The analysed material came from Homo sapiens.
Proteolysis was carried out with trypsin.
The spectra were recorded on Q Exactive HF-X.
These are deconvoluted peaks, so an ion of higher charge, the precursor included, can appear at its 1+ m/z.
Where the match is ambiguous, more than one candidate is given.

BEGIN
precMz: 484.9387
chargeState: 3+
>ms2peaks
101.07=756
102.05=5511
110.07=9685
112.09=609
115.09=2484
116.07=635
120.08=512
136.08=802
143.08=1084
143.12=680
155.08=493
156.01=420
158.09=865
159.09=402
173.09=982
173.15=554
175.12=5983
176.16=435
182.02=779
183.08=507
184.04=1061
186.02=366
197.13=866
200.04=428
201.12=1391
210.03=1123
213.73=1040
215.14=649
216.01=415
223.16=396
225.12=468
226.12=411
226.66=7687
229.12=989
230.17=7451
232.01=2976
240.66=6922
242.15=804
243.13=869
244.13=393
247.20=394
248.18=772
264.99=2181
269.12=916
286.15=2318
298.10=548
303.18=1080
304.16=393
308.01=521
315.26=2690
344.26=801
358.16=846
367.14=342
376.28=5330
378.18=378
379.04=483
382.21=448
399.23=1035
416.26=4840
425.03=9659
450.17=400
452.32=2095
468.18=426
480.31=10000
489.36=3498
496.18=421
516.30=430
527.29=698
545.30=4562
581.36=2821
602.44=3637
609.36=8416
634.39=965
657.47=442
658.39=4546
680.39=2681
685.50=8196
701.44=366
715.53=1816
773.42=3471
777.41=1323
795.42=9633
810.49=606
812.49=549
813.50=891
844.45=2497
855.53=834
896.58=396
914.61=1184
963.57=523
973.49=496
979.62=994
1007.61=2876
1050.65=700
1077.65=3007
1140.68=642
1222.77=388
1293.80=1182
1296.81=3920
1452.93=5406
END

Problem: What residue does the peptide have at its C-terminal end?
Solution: R, arginine.

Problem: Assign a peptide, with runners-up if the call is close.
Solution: (tmt)-LHEADLELQR 0.99

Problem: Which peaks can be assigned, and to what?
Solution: 101.07 -> Q immonium | 102.05 -> E immonium | 110.07 -> H immonium | 112.09 -> R-NH3 immonium | 158.09 -> y(1)-NH3 | 175.12 -> y(1) | 201.12 -> int. DL-CO | 215.14 -> int. LE-CO | 225.12 -> int. LE-H2O | 229.12 -> int. DL | 230.17 -> intact tag | 240.66 -> b(2)^2 | 242.15 -> int. LQ | 243.13 -> int. LE | 286.15 -> y(2)-NH3 | 303.18 -> y(2) | 315.26 -> a(1) | 358.16 -> int. DLE | 399.23 -> y(3)-NH3 | 416.26 -> y(3) | 452.32 -> a(2) | 480.31 -> b(2) | 527.29 -> y(4)-H2O | 545.30 -> y(4) | 581.36 -> a(3) | 609.36 -> b(3) | 658.39 -> y(5) | 680.39 -> b(4) | 773.42 -> y(6) | 777.41 -> b(5)-H2O | 795.42 -> b(5) | 844.45 -> y(7) | 973.49 -> y(8)

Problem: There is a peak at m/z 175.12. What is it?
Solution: The ion observed at m/z 175.12 is y(1). It represents the last residue (R), charge 1+.